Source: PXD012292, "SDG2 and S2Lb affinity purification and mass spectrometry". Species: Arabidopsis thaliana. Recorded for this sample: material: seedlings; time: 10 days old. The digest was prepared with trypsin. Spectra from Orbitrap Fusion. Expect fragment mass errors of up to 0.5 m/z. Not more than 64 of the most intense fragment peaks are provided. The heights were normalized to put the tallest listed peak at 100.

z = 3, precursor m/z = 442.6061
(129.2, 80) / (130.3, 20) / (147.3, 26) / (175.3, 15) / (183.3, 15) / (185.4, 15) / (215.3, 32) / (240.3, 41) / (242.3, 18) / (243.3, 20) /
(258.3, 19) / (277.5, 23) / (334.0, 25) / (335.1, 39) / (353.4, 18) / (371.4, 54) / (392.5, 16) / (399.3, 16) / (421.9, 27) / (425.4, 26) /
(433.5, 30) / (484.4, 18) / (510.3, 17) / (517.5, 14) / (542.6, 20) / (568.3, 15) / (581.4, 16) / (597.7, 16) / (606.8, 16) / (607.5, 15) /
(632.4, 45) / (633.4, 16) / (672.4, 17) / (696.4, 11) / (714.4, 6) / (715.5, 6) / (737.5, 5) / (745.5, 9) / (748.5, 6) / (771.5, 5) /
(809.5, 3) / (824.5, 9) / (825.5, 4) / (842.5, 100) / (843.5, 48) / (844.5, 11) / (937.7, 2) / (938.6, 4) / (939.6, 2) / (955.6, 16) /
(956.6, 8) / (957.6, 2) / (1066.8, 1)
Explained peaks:
129.2 y1-H2O
147.3 y1
215.3 a2
243.3 b2
258.3 y2-NH3
353.4 b3-H2O
371.4 b3
421.9 y7++
484.4 b4
517.5 y4
542.6 y9++
581.4 b5
606.8 y10++
632.4 y5
633.4 y5 isotope
745.5 y6
809.5 b7
842.5 y7
843.5 y7 isotope
938.6 b8
939.6 b8 isotope
955.6 y8
956.6 y8 isotope
Proposed sequence: IEKIPIDEIKK
Estimated confidence: high, 99%
Mods: none
Formula: C61H108N14O18
Monoisotopic mass: 1324.7966 Da
Precursor error: -0.1 ppm
Backbone bonds with an ion: 9 of 10
Observed mass: 1324.796 Da